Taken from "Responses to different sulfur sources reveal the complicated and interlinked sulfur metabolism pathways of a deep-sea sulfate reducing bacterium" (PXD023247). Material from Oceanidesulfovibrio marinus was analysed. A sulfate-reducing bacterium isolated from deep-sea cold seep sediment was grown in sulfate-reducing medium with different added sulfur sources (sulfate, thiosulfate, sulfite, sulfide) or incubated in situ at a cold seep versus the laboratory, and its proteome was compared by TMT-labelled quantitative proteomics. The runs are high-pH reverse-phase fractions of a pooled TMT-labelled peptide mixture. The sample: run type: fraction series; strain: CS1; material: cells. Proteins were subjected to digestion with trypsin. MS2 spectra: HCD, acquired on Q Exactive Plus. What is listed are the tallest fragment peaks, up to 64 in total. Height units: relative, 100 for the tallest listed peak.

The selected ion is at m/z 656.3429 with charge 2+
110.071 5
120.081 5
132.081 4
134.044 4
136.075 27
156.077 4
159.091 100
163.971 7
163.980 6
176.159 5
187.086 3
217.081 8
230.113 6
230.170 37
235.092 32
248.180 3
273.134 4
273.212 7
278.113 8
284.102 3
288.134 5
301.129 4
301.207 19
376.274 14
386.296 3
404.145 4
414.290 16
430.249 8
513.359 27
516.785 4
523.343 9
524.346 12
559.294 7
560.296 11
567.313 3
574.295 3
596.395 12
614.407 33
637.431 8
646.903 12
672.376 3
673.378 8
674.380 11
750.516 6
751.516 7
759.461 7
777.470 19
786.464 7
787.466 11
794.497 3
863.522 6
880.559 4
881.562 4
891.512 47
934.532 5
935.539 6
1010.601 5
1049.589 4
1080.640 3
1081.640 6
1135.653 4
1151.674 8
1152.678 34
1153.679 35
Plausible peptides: {"(tmt)-AIVTYNWTD": "firm, 99%"}
Modified residues: a TMT 6/10/11-plex tag on the N-terminus; Chemical formula: C58[13C]4H91N12[15N]O18; Monoisotopic mass: 1310.6710 Da; Precursor mass error: +0.2 ppm; Explained intensity: 57%; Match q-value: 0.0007; Protein match: Bacteriocin (DQK91_03030, A0A6P1ZMJ8); Residues: 259-267; Species: Oceanidesulfovibrio marinus; Residues the ladder does not order: none
Assigned peaks:
mz,ion
134.044,y1 +D
235.092,y2 +T
301.207,b1 +(tmt)-A
414.290,b2 +I
513.359,b3 +V
614.407,b4 +T
777.470,b5 +Y
891.512,b6 +N
217.081,y2-H2O
596.395,b4-H2O
759.461,b5-H2O
273.212,a1
386.296,a2
863.522,a6
273.134,NW-CO internal
278.113,YN internal
288.134,WT internal
301.129,NW internal
136.075,immonium Y
159.091,immonium W
230.170,tag ion